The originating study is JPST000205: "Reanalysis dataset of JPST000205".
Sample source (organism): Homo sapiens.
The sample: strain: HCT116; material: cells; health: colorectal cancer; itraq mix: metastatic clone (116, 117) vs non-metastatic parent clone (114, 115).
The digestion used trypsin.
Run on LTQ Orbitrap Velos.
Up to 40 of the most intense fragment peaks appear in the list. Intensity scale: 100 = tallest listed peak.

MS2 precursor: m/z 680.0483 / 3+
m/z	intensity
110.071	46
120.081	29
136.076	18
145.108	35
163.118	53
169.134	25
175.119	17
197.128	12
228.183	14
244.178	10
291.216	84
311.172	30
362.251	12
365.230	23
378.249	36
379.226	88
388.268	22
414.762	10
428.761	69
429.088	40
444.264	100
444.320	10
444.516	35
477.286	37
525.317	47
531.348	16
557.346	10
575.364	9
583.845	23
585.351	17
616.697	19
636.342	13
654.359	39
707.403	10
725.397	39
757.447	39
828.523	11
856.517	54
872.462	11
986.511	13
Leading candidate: [iTRAQ4plex]-K[iTRAQ4plex]NPEVPVNFAEFSK[iTRAQ4plex]
Confidence in the match: 99%
Formula: C86[13C]9H148N21[15N]3O25 | Backbone bonds with an ion: 11 of 13 | Neutral mass: 2037.123 Da | Residues the ladder does not order: K1-N2, P3-E4
Peak assignments: {"immonium F": 120.08, "internal VP-CO": 169.13, "internal VP": 197.13, "y1": 291.22, "internal PVN": 311.17, "y2": 378.25, "b4++": 379.23, "b5++": 428.76, "b6++": 477.29, "y3": 525.32, "b2": 531.35, "b8++": 583.85, "y4-H2O": 636.34, "y4": 654.36, "y5": 725.40, "b4": 757.45, "a5": 828.52, "b5": 856.52, "y6": 872.46, "y7": 986.51}